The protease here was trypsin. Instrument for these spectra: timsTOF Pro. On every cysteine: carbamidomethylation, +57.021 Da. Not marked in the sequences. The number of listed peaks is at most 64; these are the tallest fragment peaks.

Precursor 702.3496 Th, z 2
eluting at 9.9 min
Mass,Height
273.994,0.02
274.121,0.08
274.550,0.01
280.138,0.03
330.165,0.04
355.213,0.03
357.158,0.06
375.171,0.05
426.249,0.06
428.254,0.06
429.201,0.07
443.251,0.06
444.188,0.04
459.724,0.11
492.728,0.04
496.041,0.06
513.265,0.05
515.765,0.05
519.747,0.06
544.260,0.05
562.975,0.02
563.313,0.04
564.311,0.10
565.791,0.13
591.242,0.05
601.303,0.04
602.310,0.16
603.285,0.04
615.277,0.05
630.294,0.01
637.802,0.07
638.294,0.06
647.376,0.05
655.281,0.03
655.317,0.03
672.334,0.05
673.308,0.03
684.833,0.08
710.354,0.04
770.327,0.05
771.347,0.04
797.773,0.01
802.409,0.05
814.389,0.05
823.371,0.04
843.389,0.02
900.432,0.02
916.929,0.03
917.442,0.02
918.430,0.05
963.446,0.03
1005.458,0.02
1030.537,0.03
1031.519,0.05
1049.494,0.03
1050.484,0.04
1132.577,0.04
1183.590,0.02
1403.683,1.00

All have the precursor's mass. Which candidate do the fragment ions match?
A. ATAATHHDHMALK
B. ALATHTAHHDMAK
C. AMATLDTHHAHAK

Option C, AMATLDTHHAHAK. The b and y ion matches total 0 for A, 0 for B and 9 for C.

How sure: 99%
Annotation:
mz,ion
355.213,y3
426.249,y4
563.313,y5
565.791,y10++
601.303,y11++
274.121,b3
375.171,b4
603.285,b6
1049.494,b10
1183.590,y11-H2O
357.158,b4-H2O
823.371,b8-H2O